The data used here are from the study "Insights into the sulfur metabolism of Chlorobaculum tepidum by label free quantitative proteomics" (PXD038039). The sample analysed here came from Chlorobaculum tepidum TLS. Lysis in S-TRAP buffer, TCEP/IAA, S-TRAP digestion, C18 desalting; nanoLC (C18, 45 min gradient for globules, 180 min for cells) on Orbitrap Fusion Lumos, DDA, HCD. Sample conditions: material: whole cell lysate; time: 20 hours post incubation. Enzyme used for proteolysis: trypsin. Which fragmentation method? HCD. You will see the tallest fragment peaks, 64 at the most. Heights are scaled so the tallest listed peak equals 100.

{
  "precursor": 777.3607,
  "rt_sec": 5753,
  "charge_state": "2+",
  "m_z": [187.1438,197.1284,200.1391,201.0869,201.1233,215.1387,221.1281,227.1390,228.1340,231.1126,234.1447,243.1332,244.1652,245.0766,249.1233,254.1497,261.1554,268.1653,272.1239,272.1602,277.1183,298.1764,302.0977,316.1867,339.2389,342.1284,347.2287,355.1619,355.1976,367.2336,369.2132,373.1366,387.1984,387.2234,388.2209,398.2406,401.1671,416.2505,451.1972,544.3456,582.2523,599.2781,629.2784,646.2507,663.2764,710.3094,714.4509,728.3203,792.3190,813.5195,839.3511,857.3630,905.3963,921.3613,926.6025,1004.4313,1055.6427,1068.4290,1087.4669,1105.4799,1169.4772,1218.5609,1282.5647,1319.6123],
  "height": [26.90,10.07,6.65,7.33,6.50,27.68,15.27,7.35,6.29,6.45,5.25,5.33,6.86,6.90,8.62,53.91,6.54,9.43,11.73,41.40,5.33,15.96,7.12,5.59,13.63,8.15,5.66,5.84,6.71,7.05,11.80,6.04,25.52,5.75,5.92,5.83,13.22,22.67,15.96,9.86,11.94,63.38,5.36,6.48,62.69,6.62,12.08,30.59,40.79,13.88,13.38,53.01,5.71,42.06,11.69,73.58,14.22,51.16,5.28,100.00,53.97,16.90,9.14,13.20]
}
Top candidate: VATLTFEEPDM(+15.99)ER (99%)
Modified residues: oxidation on M11 | Bond coverage: 7 of 12 | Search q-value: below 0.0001 | Protein: 1-deoxy-D-xylulose 5-phosphate reductoisomerase (dxr, Q8KG43) | Protein positions: 290-302 | Measured neutral mass: 1552.707 Da
Fragment annotation:
y9-CH4SO 1105.4799
y8-CH4SO 1004.4313
y5-CH4SO 599.2781
y5 663.2764
y9 1169.4772
b3-H2O 254.1497
y7-CH4SO 857.3630
y8 1068.4290
y7 921.3613
b3 272.1602
y6 792.3190
y6-CH4SO 728.3203
y3-CH4SO 387.1984
y10-CH4SO 1218.5609
TLT-H2O internal 298.1764
y3 451.1972
y11-CH4SO 1319.6123
y10 1282.5647
EPD internal 342.1284
b4-H2O 367.2336
a3 244.1652
y5-NH3 646.2507
ATLT internal 387.2234
TLT internal 316.1867